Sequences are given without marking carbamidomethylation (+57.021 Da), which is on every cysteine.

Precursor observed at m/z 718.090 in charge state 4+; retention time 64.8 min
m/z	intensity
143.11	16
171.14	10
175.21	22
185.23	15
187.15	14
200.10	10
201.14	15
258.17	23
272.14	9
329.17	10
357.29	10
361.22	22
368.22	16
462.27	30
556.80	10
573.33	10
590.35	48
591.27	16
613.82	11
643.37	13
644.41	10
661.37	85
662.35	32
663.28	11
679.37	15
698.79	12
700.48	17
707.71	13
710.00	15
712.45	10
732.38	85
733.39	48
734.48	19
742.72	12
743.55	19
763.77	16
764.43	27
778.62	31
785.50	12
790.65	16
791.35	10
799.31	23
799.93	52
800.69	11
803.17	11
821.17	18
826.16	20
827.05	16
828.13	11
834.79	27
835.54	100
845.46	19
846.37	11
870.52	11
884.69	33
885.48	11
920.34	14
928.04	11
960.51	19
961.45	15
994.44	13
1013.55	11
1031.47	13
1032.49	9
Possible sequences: {"LAQM[Oxidation]QQLSHQDDDAAVAADLAAQTGER": "99%"}
Modified residues: oxidation on M4
Elemental formula: C116H189N37O46S
Backbone bonds with an ion: 13 of 26
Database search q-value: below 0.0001
Neutral mass: 2868.331 Da
Order not fixed by the main ion series: L1-A2, Q3-D13, A15-V16, G25-E26
Fragment assignments: {"175.21": "y1", "185.23": "b2", "361.22": "y3", "462.27": "y4", "573.33": "y5-17", "590.35": "y5", "591.27": "y5 13C", "643.37": "y6-18", "661.37": "y6", "662.35": "y6 13C", "732.38": "y7", "733.39": "y7 13C", "763.77": "b13^2", "778.62": "y16-18^2", "799.31": "b14^2", "845.46": "y8", "846.37": "y8 13C", "884.69": "b16^2", "960.51": "y9", "961.45": "y9 13C", "1031.47": "y10", "1032.49": "y10 13C"}

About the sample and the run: Species sampled: Salmonella phage SPN3US. Recorded for this sample: material: cells; medium: M9CA medium with glucose. Digestion of the proteins employed trypsin. The peptides were measured on Orbitrap Fusion Lumos. Fragments were measured at unit resolution, so match them within 0.5 m/z.